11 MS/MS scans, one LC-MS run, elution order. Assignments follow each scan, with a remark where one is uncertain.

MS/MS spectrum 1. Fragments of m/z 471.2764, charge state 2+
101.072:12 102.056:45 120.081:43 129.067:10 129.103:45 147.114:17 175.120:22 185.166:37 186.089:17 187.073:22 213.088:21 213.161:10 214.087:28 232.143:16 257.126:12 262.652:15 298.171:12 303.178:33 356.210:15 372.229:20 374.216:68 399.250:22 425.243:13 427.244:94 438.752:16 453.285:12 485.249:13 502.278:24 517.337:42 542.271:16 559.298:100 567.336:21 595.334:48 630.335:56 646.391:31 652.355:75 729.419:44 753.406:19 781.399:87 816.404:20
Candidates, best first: none found
A peptide near this m/z would explain some peaks: RAQAPAGEAGQAAGR, charge 3, m/z 470.91; its peaks: y1 175.12, y3 303.18, y4 374.22, b4 427.24, y6 559.30, b6 595.33, y7 630.34, b7 652.36, b8 781.40

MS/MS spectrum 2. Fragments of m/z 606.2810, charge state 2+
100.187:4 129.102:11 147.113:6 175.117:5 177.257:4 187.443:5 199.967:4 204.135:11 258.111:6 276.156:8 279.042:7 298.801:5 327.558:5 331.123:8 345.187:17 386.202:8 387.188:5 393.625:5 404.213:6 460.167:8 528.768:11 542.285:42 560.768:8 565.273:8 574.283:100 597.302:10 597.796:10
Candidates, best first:
1. KHHEQEM(ox)EK, probability 50%
Identified fragments:
y1: 147.11
y2: 276.16
y1-H2O: 129.10

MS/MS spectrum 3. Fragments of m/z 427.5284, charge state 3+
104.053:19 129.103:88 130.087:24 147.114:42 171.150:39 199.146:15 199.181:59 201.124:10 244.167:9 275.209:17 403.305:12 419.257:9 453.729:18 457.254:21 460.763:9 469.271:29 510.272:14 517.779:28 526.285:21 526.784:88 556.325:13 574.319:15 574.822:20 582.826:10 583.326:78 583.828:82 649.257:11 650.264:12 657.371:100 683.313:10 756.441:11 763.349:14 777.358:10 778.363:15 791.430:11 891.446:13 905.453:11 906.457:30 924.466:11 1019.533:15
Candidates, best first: not identified

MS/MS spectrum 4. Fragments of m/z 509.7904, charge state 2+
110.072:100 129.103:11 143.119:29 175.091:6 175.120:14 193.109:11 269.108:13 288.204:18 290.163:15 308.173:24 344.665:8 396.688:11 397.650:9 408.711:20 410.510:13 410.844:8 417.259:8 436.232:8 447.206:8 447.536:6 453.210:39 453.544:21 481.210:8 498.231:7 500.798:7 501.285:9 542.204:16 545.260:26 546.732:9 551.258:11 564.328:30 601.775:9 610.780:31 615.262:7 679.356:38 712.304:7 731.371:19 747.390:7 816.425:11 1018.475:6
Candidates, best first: not identified
A peptide near this m/z would explain some peaks: GLHMASDHDFNRK, charge 3, m/z 509.91; its peaks: b3 308.17, y3 417.26, y4 564.33, y5 679.36, b7 712.30, y8 1018.48

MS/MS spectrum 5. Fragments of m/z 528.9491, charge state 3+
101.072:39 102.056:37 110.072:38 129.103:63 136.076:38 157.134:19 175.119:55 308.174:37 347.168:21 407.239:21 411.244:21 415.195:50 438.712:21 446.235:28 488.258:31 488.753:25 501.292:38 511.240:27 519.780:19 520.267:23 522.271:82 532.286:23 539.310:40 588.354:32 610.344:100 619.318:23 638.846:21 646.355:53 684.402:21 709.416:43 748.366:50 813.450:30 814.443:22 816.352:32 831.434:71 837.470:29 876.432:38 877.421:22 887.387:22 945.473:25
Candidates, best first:
1. K(ac)HVDPEQVAQHVR, probability 95%
Identified fragments:
y1: 175.12
y3: 411.24
y4: 539.31
y5: 610.34
y6: 709.42
y7: 837.47
y9²⁺: 532.29
b2: 308.17
b3: 407.24
b4: 522.27
b5: 619.32
b6: 748.37
b7: 876.43
b7²⁺: 438.71
b8²⁺: 488.26
Imm-Q: 101.07
Imm-E: 102.06
Imm-H: 110.07
Probably co-isolated: LNGQSLVGDR, charge 2, m/z 529.79; its peaks: y3 347.17, y4 446.24, y6 646.36, y8 831.43, y9 945.47

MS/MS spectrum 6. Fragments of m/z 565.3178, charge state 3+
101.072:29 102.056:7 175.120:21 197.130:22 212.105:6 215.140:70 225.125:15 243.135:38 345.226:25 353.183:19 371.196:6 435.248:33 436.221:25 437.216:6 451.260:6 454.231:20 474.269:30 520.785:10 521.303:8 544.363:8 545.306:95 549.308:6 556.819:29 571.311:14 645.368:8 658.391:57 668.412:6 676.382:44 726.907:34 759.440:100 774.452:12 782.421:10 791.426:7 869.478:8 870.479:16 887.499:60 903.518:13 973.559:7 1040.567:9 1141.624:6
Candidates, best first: unassigned

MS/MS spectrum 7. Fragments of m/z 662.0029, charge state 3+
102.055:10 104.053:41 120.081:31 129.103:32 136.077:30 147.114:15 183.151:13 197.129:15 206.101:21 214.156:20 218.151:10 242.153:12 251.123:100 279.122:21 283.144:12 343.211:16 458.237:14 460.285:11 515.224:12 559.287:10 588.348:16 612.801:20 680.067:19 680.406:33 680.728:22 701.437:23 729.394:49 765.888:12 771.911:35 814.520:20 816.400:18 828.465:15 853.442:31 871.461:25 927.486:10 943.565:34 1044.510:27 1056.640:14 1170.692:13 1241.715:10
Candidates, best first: none found

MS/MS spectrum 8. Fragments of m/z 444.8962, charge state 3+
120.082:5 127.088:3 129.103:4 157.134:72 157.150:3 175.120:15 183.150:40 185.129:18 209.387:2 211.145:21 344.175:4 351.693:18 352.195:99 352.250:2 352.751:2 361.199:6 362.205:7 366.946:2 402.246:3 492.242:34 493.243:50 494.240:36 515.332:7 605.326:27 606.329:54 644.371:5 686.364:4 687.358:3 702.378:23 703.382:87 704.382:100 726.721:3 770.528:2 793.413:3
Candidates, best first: no peptide assigned

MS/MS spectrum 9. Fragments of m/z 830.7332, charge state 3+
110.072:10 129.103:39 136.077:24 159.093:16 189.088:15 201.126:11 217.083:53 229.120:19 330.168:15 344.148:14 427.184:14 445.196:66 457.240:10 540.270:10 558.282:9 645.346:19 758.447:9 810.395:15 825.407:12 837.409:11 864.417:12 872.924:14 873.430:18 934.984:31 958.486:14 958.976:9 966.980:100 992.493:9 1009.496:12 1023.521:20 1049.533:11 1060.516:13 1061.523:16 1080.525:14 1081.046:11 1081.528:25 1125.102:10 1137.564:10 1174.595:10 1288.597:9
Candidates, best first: unidentified

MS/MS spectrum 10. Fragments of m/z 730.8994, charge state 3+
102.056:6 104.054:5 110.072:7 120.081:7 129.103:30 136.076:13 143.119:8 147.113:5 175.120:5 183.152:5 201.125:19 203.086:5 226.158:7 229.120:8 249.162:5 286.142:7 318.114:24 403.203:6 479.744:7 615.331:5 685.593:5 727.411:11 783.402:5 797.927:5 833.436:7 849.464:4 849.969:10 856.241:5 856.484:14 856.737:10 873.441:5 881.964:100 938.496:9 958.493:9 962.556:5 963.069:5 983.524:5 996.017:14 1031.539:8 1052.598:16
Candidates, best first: unknown

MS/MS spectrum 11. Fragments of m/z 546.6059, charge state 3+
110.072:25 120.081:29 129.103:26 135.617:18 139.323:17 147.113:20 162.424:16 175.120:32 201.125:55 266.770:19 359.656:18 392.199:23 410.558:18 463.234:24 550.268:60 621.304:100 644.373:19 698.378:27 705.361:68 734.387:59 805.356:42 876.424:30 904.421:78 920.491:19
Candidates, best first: no confident match

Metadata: Source organism: Acididesulfobacillus acetoxydans. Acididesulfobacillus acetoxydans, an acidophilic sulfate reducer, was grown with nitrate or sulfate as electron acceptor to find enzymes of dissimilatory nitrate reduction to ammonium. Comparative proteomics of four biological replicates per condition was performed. The sample: strain: DSM 29876; material: cells; medium: anoxic basal medium with glycerol and yeast extract; time: mid-exponential phase; treatment: nitrate as electron acceptor (20 mM nitrate). enzyme=trypsin. Setup: Orbitrap Exploris 480, HCD.